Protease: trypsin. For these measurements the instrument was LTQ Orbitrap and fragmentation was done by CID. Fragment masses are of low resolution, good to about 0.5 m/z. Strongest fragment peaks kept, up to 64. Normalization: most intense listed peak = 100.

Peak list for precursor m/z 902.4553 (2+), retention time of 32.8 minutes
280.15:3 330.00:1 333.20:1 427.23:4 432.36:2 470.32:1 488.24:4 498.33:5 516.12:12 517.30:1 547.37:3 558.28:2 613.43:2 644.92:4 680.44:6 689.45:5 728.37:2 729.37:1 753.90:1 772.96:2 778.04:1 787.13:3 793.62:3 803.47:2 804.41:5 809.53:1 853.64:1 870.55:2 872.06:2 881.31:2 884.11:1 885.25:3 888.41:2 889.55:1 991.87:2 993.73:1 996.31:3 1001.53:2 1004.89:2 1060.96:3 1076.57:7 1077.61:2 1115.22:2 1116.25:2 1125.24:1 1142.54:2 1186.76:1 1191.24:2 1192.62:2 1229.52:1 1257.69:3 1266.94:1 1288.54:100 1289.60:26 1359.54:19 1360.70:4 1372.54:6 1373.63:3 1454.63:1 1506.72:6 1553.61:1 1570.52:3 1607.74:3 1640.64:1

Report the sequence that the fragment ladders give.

The neutral mass calculated from the precursor m/z 902.4553 and charge 2+ is 1802.896 Da.

In the y series, reading runs from the C-terminus and begins at water plus a proton (19.018):
y(n) 333.20: +314.18 = a gap, perhaps K/Q + W
y(n) 432.36: +99.16 = V
y(n) 547.37: +115.01 = D
y(n) 689.45: +142.08 = perhaps A + A
y(n) 803.47: +114.02 = N
y(n) 1076.57: +273.10 = a gap, perhaps C(+57.02) + L/I, or S + W
y(n) 1288.54: +211.97 = a gap, perhaps D + P, or L/I + V
y(n) 1359.54: +71.00 = A
y(n) 1506.72: +147.18 = F
y(n) 1607.74: +101.02 = T
Subtracting the last y ion from MH+: 196.16 = a gap, perhaps P + V

b ladder (N-terminus first), start = proton (1.007):
b(n) 516.12: +515.11 = unidentified residues
b(n) 728.37: +212.25 = a gap, perhaps D + P, or L/I + V
b(n) 888.41: +160.04 = C(+57.02)
b(n) 1001.53: +113.12 = L/I
b(n) 1257.69: +256.16 = perhaps K/Q + K/Q
b(n) 1372.54: +114.85 = D
b(n) 1570.52: +197.98 = a gap, perhaps P + T, or V + V
Final b -> MH+ less water: 215.37 = a gap, perhaps K/Q + S, or N + T

Joining the ladders at b 1570.52 and y 333.20: 98.81 = V

What the steps support is (196.16 Da)TFA(212.25 Da)C(cam)LN(142.08 Da)DVV(215.37 Da); they leave the rest open. I and L are not distinguished.

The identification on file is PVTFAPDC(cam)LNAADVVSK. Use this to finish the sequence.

196.16: PV, 196.121 by calculation
212.25: PD, 212.080 by calculation
142.08: AA, 142.074 by calculation
215.37: SK, 215.127 by calculation
Its calculated mass is 1802.887 Da, and the precursor gives 1802.896.

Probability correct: 0.99
Fragment annotation: 280.15 (b3-H2O), 333.20 (y3), 427.23 (b4-H2O), 432.36 (y4), 488.24 (a5), 498.33 (b5-H2O), 516.12 (b5), 517.30 (b5 isotope), 547.37 (y5), 644.92 (y12++), 680.44 (y13++), 689.45 (y7), 728.37 (b7), 729.37 (b7 isotope), 803.47 (y8), 804.41 (y15++), 888.41 (b8), 889.55 (b8 isotope), 1001.53 (b9), 1076.57 (y10), 1077.61 (y10 isotope), 1257.69 (b12), 1288.54 (y12), 1289.60 (y12 isotope), 1359.54 (y13), 1360.70 (y13 isotope), 1372.54 (b13), 1373.63 (b13 isotope), 1506.72 (y14), 1570.52 (b15), 1607.74 (y15)